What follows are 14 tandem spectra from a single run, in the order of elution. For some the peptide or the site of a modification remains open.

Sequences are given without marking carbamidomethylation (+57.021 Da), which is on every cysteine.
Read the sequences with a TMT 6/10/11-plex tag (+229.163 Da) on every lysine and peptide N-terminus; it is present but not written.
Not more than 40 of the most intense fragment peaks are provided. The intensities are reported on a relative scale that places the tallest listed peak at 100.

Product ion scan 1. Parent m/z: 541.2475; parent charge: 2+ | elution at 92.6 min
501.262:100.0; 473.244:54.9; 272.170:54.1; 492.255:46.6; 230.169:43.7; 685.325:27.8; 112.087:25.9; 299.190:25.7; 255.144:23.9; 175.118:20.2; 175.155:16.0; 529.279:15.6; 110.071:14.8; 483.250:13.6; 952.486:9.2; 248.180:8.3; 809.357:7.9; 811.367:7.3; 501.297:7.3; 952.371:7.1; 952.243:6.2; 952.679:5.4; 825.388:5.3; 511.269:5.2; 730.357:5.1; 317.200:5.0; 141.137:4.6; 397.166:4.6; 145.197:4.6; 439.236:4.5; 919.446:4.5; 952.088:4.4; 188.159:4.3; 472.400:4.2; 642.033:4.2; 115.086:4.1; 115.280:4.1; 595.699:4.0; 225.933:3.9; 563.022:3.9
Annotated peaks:
  175.118 y1
  272.170 y2
  473.244 y5
  685.325 y7
  397.166 b1
  255.144 y2-NH3
  511.269 b3-H3PO4
  492.255 parent-H3PO4++
  112.087 Imm-R-NH3
  230.169 cleaved tag
Peptide matches:
1. S[Phospho]PDGGSPR	0.98
Formula: C38[13C]4H70N12[15N]O18P
Mass error: +0.0 ppm

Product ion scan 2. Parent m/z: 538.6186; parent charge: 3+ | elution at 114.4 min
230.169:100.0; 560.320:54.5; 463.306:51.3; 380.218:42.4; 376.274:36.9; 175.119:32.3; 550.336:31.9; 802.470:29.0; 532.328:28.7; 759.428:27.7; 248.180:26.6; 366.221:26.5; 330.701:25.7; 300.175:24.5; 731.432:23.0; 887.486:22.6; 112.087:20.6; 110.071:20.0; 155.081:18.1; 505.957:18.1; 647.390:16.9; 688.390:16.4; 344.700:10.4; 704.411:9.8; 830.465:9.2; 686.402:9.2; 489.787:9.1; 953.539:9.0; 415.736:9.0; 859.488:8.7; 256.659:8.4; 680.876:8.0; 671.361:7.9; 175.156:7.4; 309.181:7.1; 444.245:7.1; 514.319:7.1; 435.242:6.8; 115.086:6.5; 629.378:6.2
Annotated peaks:
  376.274 y1
  463.306 y2
  309.181 b4++
  688.390 b5
  344.700 b5++
  759.428 b6
  380.218 b6++
  830.465 b7
  415.736 b7++
  887.486 b8
  444.245 b8++
  532.328 y3-H3PO4
  629.378 y4-H3PO4
  686.402 y5-H3PO4
  256.659 b3-H2O++
  300.175 b4-H2O++
  671.361 b5-NH3
  435.242 b8-H2O++
  731.432 a6
  802.470 a7
  859.488 a8
  505.957 parent-H3PO4+++
  155.081 internal GP
  112.087 Imm-R-NH3
  230.169 cleaved tag
Peptide matches:
1. RGSSAAAGPS[Phospho]SK	0.95
Formula: C58[13C]8H115N18[15N]2O24P
Mass error: -0.0 ppm

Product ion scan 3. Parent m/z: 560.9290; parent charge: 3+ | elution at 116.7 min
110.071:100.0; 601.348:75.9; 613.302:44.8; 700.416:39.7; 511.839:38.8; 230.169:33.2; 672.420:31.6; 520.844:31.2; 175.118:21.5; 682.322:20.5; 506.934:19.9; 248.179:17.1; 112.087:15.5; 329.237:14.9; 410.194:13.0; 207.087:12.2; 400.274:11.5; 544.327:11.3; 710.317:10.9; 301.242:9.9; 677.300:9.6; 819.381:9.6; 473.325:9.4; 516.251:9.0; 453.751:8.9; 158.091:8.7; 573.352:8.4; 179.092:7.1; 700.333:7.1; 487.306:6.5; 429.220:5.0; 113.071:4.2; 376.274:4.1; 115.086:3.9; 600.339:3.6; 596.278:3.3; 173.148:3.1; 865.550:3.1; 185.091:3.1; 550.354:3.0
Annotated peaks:
  175.118 y1
  677.300 y6
  329.237 b1
  400.274 b2
  487.306 b3
  544.327 b4
  601.348 b5
  700.416 b6
  158.091 y1-NH3
  429.220 y4-CH4SO
  516.251 y5-CH4SO
  613.302 y6-CH4SO
  453.751 b8-H3PO4++
  301.242 a1
  573.352 a5
  672.420 a6
  185.091 internal PS
  110.071 Imm-H
  112.087 Imm-R-NH3
  230.169 cleaved tag
Peptide matches:
1. VASGGVHS[Phospho]PSNGM[Oxidation]R	0.99
Formula: C62[13C]4H111N21[15N]O25PS
Mass error: -0.1 ppm

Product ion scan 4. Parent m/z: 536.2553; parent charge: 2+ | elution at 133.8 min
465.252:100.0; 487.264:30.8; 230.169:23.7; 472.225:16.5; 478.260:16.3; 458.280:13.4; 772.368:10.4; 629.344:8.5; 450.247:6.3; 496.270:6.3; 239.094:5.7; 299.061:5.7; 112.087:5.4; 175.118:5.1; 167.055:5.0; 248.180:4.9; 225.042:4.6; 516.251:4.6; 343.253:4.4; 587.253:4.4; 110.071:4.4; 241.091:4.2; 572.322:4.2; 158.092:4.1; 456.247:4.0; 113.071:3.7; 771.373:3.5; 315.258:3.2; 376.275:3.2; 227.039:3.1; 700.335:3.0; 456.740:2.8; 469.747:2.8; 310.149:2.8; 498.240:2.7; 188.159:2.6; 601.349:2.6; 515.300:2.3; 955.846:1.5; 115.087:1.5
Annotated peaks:
  175.118 y1
  343.253 b1
  458.280 b2
  515.300 b3
  572.322 b4
  629.344 b5
  158.092 y1-NH3
  516.251 y6-H3PO4
  315.258 a1
  601.349 a5
  487.264 parent-H3PO4++
  112.087 Imm-R-NH3
  230.169 cleaved tag
Peptide matches:
1. LDGGGTS[Phospho]R	0.75
2. LDGGGT[Phospho]SR	0.25
The fragments leave the site open.

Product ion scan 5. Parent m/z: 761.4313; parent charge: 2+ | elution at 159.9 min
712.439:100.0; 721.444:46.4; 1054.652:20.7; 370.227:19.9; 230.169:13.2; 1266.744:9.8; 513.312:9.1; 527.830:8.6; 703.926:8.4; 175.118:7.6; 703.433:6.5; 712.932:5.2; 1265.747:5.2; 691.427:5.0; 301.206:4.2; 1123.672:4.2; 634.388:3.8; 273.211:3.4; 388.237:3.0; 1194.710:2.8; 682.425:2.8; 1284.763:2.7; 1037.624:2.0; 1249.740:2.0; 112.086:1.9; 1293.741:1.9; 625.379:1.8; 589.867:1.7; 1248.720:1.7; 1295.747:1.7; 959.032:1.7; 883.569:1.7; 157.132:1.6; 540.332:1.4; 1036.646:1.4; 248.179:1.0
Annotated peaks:
  175.118 y1
  513.312 y5
  1054.652 y8
  527.830 y8++
  301.206 b1
  1036.646 y8-H2O
  1037.624 y8-NH3
  1123.672 y9-H3PO4
  370.227 b2-H3PO4
  540.332 b7-H3PO4++
  589.867 b8-H3PO4++
  625.379 b9-H3PO4++
  273.211 a1
  712.439 parent-H3PO4++
  112.086 Imm-R-NH3
  230.169 cleaved tag
Peptide matches:
1. AS[Phospho]PSKPAVAR	0.99
Formula: C58[13C]8H115N16[15N]2O20P
Mass error: -0.1 ppm

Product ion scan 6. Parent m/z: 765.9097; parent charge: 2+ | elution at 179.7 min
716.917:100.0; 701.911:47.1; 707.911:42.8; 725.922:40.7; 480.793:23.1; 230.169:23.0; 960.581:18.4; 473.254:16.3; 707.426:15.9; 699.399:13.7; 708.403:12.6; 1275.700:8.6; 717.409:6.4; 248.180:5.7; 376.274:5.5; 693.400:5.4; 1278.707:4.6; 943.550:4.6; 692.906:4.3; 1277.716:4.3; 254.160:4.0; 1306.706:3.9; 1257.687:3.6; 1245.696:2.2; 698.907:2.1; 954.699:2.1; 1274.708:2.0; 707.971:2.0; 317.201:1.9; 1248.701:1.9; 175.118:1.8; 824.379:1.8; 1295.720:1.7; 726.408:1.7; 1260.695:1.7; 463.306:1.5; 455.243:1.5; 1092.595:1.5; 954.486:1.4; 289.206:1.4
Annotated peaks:
  376.274 y1
  463.306 y2
  707.426 y4
  960.581 y6
  480.793 y6++
  317.201 b1
  824.379 b5
  943.550 y6-NH3
  473.254 b3-H3PO4
  726.408 b5-H3PO4
  289.206 a1
  716.917 parent-H3PO4++
  254.160 internal PR
  230.169 cleaved tag
Peptide matches:
1. SSS[Phospho]PRPFSK	0.95
Formula: C59[13C]8H110N15[15N]2O21P
Mass error: +2.6 ppm

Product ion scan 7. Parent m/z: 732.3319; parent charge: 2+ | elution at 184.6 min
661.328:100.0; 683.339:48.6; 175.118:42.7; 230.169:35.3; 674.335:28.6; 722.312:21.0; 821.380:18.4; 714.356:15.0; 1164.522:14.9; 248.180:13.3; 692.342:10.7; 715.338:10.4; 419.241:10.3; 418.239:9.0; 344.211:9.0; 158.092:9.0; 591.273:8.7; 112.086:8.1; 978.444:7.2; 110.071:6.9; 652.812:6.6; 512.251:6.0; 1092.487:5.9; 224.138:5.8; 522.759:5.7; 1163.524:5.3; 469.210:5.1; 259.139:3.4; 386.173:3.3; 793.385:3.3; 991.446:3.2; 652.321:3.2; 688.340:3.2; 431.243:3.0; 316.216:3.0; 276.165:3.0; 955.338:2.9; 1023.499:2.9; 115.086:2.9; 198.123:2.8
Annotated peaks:
  175.118 y1
  276.165 y2
  344.211 b1
  431.243 b2
  591.273 b3
  722.312 b4
  821.380 b5
  158.092 y1-NH3
  259.139 y2-NH3
  991.446 b7-H3PO4
  316.216 a1
  793.385 a5
  683.339 parent-H3PO4++
  112.086 Imm-R-NH3
  230.169 cleaved tag
Peptide matches:
1. NSCMVTS[Phospho]VTR	0.65
2. NSCMVT[Phospho]SVTR	0.30
The fragments leave the site open.

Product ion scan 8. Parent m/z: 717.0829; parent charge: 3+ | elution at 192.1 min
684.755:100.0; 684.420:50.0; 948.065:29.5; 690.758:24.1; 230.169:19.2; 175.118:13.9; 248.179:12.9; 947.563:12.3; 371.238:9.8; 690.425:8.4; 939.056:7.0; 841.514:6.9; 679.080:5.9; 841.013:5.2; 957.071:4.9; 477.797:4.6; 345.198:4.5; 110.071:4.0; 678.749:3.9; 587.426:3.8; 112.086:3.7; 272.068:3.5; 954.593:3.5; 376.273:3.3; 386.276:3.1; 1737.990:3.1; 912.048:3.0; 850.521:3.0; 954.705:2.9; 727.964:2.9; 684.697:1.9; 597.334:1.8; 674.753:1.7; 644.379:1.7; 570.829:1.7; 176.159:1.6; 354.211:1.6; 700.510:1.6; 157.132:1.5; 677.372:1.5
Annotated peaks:
  175.118 y1
  371.238 y3
  597.334 y5
  954.593 y6
  477.797 y6++
  570.829 y8++
  587.426 b1
  700.510 b2
  386.276 b3++
  354.211 y3-NH3
  727.964 b8-H3PO4++
  841.013 b10-H3PO4++
  684.420 parent-H3PO4+++
  112.086 Imm-R-NH3
  230.169 cleaved tag
  684.755 parent-H3PO4+++ iso1
  841.514 b10-H3PO4++ iso1
Peptide matches:
1. KLAAS[Phospho]GEKPEPVR	0.99
Formula: C84[13C]12H165N21[15N]3O28P
Mass error: -0.4 ppm

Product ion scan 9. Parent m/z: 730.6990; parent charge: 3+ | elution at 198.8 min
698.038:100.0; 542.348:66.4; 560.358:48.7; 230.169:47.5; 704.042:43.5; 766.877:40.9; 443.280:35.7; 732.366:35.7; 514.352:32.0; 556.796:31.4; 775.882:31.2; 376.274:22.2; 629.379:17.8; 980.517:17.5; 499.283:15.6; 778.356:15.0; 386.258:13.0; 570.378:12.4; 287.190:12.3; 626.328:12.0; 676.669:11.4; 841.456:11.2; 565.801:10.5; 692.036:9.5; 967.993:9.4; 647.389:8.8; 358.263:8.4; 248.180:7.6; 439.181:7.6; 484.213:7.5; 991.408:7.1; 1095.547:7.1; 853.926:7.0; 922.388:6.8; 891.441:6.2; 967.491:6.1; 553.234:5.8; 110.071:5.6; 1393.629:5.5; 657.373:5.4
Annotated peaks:
  376.274 y1
  560.358 y3
  287.190 b1
  386.258 b2
  443.280 b3
  542.348 b4
  980.517 b8
  1095.547 b9
  626.328 b10++
  732.366 b12++
  629.379 y4-H3PO4
  841.456 y6-H3PO4
  499.283 y7-H3PO4++
  556.796 y8-H3PO4++
  775.882 y12-H3PO4++
  853.926 y14-H3PO4++
  766.877 b13-H3PO4++
  358.263 a2
  514.352 a4
  698.038 parent-H3PO4+++
  439.181 internal PPED
  484.213 internal DDRP
  230.169 cleaved tag
Peptide matches:
1. GVGVPPEDDRPDS[Phospho]PSK	0.99
Formula: C85[13C]8H151N22[15N]2O34P
Mass error: -0.9 ppm

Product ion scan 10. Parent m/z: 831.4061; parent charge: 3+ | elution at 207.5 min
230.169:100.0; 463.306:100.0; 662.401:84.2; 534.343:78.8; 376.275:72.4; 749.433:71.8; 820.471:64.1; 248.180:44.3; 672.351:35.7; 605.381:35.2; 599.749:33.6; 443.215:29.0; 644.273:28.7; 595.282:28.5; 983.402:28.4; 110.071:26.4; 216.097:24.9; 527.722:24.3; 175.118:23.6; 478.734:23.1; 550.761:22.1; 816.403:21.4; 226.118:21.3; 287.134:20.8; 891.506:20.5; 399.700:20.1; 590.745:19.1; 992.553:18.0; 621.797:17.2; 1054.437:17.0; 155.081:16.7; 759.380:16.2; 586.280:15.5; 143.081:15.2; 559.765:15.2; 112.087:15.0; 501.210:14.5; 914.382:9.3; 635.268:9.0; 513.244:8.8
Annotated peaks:
  376.275 y1
  463.306 y2
  534.343 y3
  605.381 y4
  662.401 y5
  749.433 y6
  820.471 y7
  891.506 y8
  992.553 y9
  914.382 b8
  672.351 b6-H3PO4
  759.380 b7-H3PO4
  816.403 b8-H3PO4
  983.402 b9-H2O
  1054.437 b10-H2O
  143.081 internal AA
  216.097 internal ASG
  287.134 internal ASGA
  230.169 cleaved tag
Peptide matches:
1. ASSGS[Phospho]ASGSASGAAAATAASGAASK	0.55
2. ASS[Phospho]GSASGSASGAAAATAASGAASK	0.20
3. AS[Phospho]SGSASGSASGAAAATAASGAASK	0.20
4. ASSGSAS[Phospho]GSASGAAAATAASGAASK	0.05
The fragments leave the site open.

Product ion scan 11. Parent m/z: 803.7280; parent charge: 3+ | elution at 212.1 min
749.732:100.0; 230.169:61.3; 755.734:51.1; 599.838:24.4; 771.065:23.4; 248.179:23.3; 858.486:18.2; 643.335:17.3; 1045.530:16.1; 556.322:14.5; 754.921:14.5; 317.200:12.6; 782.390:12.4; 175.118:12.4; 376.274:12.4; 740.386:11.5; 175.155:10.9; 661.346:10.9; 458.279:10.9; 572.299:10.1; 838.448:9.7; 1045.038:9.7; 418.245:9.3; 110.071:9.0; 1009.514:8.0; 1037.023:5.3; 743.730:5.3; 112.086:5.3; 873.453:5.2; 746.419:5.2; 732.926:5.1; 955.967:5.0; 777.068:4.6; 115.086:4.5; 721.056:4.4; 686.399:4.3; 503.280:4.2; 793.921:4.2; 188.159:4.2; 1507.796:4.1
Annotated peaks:
  376.274 y1
  858.486 y5
  556.322 y7++
  599.838 y8++
  317.200 b1
  503.280 b2
  1507.796 y11-CH4SO
  572.299 b3-H3PO4
  643.335 b4-H3PO4
  740.386 b5-H3PO4
  771.065 parent-H3PO4+++
  782.390 parent-CH4SO+++
  112.086 Imm-R-NH3
  230.169 cleaved tag
Peptide matches:
1. SWS[Phospho]APPM[Oxidation]ESPRPEQQK	0.85
2. SWSAPPM[Oxidation]ES[Phospho]PRPEQQK	0.15
The fragments leave the site open.
Formula: C96[13C]8H164N25[15N]2O34PS
Mass error: +0.8 ppm

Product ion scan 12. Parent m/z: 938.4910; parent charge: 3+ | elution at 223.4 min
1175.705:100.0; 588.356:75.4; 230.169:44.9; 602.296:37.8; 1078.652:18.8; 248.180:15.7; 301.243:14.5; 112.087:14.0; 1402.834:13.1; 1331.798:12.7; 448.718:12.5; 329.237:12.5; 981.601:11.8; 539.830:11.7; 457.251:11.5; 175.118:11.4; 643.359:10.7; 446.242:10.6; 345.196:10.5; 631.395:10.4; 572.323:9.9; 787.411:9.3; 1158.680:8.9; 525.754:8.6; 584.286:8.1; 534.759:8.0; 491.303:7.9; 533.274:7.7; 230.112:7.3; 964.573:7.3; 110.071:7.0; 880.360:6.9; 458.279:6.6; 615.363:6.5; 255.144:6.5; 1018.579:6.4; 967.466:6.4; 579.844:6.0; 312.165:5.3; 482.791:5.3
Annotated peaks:
  631.395 y4
  981.601 y7
  491.303 y7++
  1078.652 y8
  539.830 y8++
  1175.705 y9
  588.356 y9++
  1331.798 y11
  1402.834 y12
  345.196 b1
  446.242 b2
  533.274 b3
  964.573 y7-NH3
  482.791 y7-NH3++
  1158.680 y9-NH3
  579.844 y9-NH3++
  602.296 b4-H3PO4
  880.360 b6-H2O
  230.112 internal TQ
  112.087 Imm-R-NH3
  230.169 cleaved tag
Peptide matches:
1. DTSS[Phospho]PTGGATQVAGVPPPPRPTGK	0.85
Formula: C113[13C]8H200N31[15N]2O41P
Mass error: -0.5 ppm

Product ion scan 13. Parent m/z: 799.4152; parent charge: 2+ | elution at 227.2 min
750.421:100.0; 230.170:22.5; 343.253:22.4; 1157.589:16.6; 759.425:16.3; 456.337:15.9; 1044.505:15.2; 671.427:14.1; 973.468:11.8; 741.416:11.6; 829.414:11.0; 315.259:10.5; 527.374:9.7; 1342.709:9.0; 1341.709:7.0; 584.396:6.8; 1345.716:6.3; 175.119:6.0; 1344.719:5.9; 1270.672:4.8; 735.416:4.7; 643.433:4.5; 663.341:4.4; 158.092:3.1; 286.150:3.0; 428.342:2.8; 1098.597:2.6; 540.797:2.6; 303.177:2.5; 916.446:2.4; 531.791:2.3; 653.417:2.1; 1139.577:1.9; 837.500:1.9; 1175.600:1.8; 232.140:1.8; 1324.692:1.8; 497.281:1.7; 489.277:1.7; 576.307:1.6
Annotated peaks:
  175.119 y1
  232.140 y2
  303.177 y3
  489.277 y5
  576.307 y6
  663.341 y7
  343.253 b1
  456.337 b2
  527.374 b3
  584.396 b4
  671.427 b5
  158.092 y1-NH3
  286.150 y3-NH3
  829.414 y9-H3PO4
  916.446 y10-H3PO4
  973.468 y11-H3PO4
  1044.505 y12-H3PO4
  1157.589 y13-H3PO4
  653.417 b5-H2O
  837.500 b7-H3PO4
  1098.597 b10-H3PO4
  315.259 a1
  428.342 a2
  643.433 a5
  750.421 parent-H3PO4++
  230.170 cleaved tag
Peptide matches:
1. LLAGSPS[Phospho]SSSVAGR	0.95
Formula: C61[13C]4H114N18[15N]O25P
Mass error: +5.2 ppm

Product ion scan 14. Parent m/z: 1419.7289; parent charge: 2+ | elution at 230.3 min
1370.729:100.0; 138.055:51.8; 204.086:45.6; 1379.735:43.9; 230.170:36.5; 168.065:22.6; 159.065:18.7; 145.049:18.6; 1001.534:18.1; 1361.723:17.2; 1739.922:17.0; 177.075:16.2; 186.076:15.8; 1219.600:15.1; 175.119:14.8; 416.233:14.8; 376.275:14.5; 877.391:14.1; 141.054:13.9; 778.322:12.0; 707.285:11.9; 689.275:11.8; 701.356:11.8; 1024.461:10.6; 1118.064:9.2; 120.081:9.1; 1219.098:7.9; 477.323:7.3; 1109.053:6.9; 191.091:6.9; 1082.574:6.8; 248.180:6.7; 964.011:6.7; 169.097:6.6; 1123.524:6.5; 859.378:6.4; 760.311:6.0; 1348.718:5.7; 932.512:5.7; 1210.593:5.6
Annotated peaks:
  175.119 y1
  701.356 y7
  1739.922 y19
  932.512 b6
  1118.064 b20++
  1082.574 y23-H3PO4++
  1001.534 b7-H3PO4
  964.011 b18-H3PO4++
  1109.053 b20-H2O++
  1370.729 parent-H3PO4++
  120.081 Imm-F
  230.170 cleaved tag
Peptide matches:
1. FAEAQRS[Phospho]PAASTSGALVALPASAAER	0.90
Formula: C116[13C]4H198N34[15N]O42P
Mass error: +5.5 ppm

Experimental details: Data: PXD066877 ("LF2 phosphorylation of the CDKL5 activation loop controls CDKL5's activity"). The sample analysed here came from Chlamydomonas reinhardtii. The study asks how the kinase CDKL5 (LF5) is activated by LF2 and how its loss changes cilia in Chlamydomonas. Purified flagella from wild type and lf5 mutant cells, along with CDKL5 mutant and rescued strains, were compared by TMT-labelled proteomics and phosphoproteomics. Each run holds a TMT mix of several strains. Proteins were proteolysed with trypsin. Precursor fragmentation: HCD.